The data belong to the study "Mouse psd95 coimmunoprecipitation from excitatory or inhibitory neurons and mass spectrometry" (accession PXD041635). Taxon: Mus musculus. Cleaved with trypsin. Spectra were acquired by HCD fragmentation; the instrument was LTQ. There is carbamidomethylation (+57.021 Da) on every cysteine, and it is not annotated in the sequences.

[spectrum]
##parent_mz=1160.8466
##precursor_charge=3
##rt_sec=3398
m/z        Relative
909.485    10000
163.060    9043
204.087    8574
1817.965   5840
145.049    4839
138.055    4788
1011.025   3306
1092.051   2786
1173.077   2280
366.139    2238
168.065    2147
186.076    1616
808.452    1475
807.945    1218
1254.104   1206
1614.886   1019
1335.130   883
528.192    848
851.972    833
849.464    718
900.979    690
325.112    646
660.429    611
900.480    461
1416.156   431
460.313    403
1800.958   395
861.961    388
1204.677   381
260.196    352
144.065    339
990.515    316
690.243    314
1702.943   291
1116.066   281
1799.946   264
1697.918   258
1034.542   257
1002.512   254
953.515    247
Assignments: 260.196 y2, 460.313 y4, 660.429 y6, 138.055 HexNAc fragment, 144.065 HexNAc fragment, 168.065 HexNAc-2H2O, 186.076 HexNAc-H2O, 204.087 HexNAc, 366.139 HexHexNAc, 528.192 Hex2HexNAc, 807.945 Y0(2+), 909.485 Y1(2+), 1011.025 Y2(2+), 1092.051 Y3(2+), 1173.077 Y4(2+), 1254.104 Y5(2+), 1614.886 Y0, 1817.965 Y1, 808.452 Y0(2+) M+1
ID: DSPWKQN(+1864.63)VSLSILK isolated at M+1, 90%
Modified residues: an N-glycan of composition HexNAc2Hex9 on N7
Elemental formula: C143H235N21O77
Calculated monoisotopic mass: 3478.5119 Da
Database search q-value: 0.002
From protein: Glutamate receptor ionotropic, NMDA 1 (Grin1, P35438)
Taxon: Mus musculus
Order not shown by the fragments: D1-V8, S9-L10, S11-I12, L13-K14